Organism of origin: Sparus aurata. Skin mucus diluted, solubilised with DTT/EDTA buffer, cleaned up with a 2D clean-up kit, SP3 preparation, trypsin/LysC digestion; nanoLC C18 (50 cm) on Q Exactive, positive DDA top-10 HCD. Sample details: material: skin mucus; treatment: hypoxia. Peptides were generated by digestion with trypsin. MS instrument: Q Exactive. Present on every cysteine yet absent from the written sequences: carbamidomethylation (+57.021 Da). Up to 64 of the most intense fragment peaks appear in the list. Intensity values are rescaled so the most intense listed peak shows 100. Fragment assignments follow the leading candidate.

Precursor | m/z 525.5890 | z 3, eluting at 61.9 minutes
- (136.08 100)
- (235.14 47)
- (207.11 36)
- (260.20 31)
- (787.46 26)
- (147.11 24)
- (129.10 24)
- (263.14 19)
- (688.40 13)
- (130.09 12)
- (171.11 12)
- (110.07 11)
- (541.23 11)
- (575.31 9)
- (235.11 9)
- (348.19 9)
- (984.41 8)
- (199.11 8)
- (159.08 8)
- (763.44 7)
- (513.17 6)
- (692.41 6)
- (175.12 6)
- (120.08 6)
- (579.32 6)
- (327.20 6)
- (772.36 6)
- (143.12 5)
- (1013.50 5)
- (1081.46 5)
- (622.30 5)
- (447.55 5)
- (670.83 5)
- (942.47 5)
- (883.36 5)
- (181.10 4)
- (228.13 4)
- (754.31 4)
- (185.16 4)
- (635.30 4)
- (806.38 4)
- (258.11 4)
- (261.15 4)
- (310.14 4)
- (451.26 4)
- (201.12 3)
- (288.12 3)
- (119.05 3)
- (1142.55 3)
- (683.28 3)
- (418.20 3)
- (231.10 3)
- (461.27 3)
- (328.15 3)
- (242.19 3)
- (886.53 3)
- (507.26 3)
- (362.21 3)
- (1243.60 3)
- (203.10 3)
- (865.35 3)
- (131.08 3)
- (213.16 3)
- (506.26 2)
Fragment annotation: 147.11 -> y1 +K | 260.20 -> y2 +I | 506.26 -> y4 +MD | 635.30 -> y5 +E | 772.36 -> y6 +H | 942.47 -> y8 +GL | 1013.50 -> y9 +A | 507.26 -> y9++ | 1142.55 -> y10 +E | 1243.60 -> y11 +T | 622.30 -> y11++ | 670.83 -> y12++ +P | 447.55 -> y12+++ | 235.11 -> b2 +YA | 129.10 -> y1-H2O | 130.09 -> y1-NH3 | 242.19 -> y2-H2O | 207.11 -> a2 | 143.12 -> internal-GL-CO | 171.11 -> internal-GL | 181.10 -> internal-PT-H2O | 199.11 -> internal-PT | 203.10 -> internal-TE-CO | 231.10 -> internal-TE | 258.11 -> internal-EAG | 310.14 -> internal-PTE-H2O | 328.15 -> internal-PTE | 513.17 -> internal-HEMD | 110.07 -> Imm-H | 136.08 -> Imm-Y
Peptide: YAPTEAGLHEMDIK (secure, 99%)
Mods: none
Formula: C69H107N17O23S
Explained intensity: 58%
Bond coverage: 10 of 13
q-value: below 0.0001
Species: Sparus aurata
Order not fixed by the main ion series: Y1-A2, G7-L8, M11-D12